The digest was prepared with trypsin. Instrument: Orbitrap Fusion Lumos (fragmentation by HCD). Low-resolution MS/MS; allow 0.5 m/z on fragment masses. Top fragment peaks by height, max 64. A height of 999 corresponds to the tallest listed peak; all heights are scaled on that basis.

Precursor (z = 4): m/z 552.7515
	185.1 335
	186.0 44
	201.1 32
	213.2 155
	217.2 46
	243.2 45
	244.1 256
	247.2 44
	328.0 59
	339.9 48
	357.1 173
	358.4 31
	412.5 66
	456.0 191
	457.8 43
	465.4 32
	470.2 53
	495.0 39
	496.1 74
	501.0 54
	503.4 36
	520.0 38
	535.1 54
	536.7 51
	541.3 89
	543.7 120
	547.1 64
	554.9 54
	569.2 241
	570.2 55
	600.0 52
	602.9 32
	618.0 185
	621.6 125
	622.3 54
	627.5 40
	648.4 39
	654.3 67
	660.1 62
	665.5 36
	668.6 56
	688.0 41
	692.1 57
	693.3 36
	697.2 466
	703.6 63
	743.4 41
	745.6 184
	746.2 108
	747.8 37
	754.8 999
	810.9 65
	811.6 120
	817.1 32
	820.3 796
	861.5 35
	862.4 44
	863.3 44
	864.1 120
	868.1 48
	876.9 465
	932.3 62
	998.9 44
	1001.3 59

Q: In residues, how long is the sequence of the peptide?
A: The peptide is 19 residues long.

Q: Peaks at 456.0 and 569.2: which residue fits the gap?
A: The step is 113.2; leucine or isoleucine (L/I) has residue mass 113.1 and matches it.

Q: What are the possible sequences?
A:
#1 VIDQLMDGTYAHGDHNMYK: very high

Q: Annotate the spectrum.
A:
185.1 → a2
213.2 → b2
328.0 → b3
456.0 → b4
536.7 → y9++
541.3 → y14-H2O+++ or a5
569.2 → b5
570.2 → b5 iso1
618.0 → y10++
668.6 → y11++
697.2 → y12++
746.2 → y13-NH3++ or y13-H2O++
754.8 → y13++
811.6 → y14-H2O++ or y14-NH3++
820.3 → y14++
864.1 → y7
876.9 → y15++
1001.3 → y8

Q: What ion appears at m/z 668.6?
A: It is y11++ at m/z 668.6: the last 11 residues (TYAHGDHNMYK), charge 2+.